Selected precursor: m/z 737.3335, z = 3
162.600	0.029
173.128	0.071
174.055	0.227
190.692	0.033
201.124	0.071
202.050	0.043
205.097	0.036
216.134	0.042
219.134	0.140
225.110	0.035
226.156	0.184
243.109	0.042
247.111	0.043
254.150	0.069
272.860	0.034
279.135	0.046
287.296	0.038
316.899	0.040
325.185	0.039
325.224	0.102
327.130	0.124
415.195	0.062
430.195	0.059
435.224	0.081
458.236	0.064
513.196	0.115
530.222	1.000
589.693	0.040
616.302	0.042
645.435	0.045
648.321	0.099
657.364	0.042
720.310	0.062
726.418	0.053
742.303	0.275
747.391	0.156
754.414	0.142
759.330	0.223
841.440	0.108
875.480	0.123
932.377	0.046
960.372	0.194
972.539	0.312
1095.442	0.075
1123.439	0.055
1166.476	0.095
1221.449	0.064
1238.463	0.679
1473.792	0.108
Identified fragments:
219.13 → y2 +SL
648.32 → y6
747.39 → y7 +V
875.48 → y8 +K
972.54 → y9 +P
415.20 → b3 +REE
530.22 → b4 +D
742.30 → b6 +PD
960.37 → b7 +W(diox)
1123.44 → b8 +Y
1238.46 → b9 +D
201.12 → y2-18
513.20 → b4-17
932.38 → a7
1095.44 → a8
226.16 → internal-PK
325.22 → internal-PKV
430.20 → internal-KDGE
Leading candidate: REEDPDW(diox)YDPKVKDGESL
Conf.: 0.90
Formula: C95H140N24O37
Monoisotopic mass: 2208.9811 Da
Precursor mass error: -1.1 ppm
Share of listed intensity explained: 63%
Backbone bonds with an ion: 10 of 17
Source protein: Complex I-B14.7 (nduf-11, Q17512)
Location: 58-75
Taxon: Caenorhabditis elegans
Precursor neutral mass: 2208.979 Da
Order not fixed by the main ion series: R1-E3, P5-D6, K13-E16, S17-L18

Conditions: Taxonomy: Caenorhabditis elegans. Experimental condition: strain: syp-4::ha(ie29); gfp::cosa-1(meIs8); genotype: HA-tagged SYP-4, GFP-tagged COSA-1; material: meiotic nuclei from germline; time: young adult (48 hours after L1); medium: peptone-enriched nematode growth medium with E. coli OP50; treatment: bait: anti-HA antibody (SYP-4::HA); extract: anti-HA immunoprecipitation, in-gel digestion. Digested with chymotrypsin.